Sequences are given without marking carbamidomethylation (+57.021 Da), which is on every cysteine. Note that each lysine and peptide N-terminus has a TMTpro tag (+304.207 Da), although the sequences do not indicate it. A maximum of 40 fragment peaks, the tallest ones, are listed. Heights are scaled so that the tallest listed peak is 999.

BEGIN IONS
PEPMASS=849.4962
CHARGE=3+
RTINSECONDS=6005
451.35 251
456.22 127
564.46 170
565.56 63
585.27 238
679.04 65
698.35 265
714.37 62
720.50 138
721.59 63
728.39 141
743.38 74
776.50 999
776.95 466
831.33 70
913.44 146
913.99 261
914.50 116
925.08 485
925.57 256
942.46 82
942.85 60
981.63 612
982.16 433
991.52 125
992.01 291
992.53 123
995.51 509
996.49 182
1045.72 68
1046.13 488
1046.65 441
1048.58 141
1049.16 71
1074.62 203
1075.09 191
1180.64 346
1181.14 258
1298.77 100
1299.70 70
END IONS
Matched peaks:
456.22,y5
585.27,y6 +E
698.35,y7 +L
995.51,y10 +PTV
714.37,y11^2 +K
743.38,y12^2 +G
942.46,y16^2
992.01,y17^2 +V
1048.58,y18^2 +I
776.50,b9^2
925.08,b12^2 +PTV
981.63,b13^2 +L
1046.13,b14^2 +E
1074.62,b15^2 +G
1180.64,b17^2 +PD
996.49,y10+i
Best hit: FIVLDGLGKPTVLEGPDPA - 0.99
Modified residues: only the fixed ones; Formula: C106[13C]14H194N22[15N]4O33; Monoisotopic mass: 2545.4653 Da; Bonds covered: 11 of 18; From protein: 3-dehydroquinate synthase (aroB, A0A291Q465); Taxon: Streptomyces formicae; Precursor neutral mass: 2545.467 Da; Termini: one end was not made by the enzyme

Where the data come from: The sample was sourced from Streptomyces formicae. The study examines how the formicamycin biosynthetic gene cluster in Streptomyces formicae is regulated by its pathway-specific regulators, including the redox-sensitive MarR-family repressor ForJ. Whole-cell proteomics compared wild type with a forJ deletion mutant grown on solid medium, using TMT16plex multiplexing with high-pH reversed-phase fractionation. Conditions of this sample: material: whole-cell biomass; medium: SFM agar; time: 5 days growth. The protease used was trypsin. Instrument: Orbitrap Eclipse (fragmentation by CID). The fragment scans are low resolution (about ±0.5 m/z).